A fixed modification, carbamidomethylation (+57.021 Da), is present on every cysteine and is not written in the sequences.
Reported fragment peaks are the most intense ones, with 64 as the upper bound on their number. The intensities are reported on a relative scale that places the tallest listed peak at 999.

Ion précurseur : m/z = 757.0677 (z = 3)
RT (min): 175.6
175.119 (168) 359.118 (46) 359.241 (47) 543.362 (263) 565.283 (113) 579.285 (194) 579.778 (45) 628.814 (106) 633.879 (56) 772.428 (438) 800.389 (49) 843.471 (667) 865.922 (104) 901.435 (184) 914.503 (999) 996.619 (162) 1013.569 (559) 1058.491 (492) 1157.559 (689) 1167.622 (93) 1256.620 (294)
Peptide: YIGGHSDLTGGVVVAANDALLAR
Conf.: 90%
Elemental formula: C99H161N29O32 | Monoisotopic mass: 2268.1862 Da | Error: -2.2 ppm | Cleavages seen: 9 of 22 | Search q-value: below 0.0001 | Source protein: Cystathionine gamma-synthase (PP_4594, Q88E72) | Residues: 206-228 | Order not fixed by the main ion series: Y1-G11, N17-D18, A19-L20, L21-A22
Ion assignments:
| m/z | ion |
|---|---|
| 175.119 | y1 |
| 359.241 | y3 |
| 543.362 | y5 |
| 772.428 | y7 |
| 843.471 | y8 |
| 914.503 | y9 |
| 1013.569 | y10 |
| 1058.491 | b11 |
| 1157.559 | b12 |
| 579.285 | b12^2 |
| 1256.620 | b13 |
| 628.814 | b13^2 |

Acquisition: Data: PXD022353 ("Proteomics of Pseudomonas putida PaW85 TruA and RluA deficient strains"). Source species: Pseudomonas putida KT2440. Experimental condition: strain: PaW85 (KT2440 isogenic); material: whole cells; genotype: wild type; medium: M9 glucose + casamino acids; time: mid-log phase. Cleavage enzyme: trypsin. MS used: LTQ Orbitrap XL.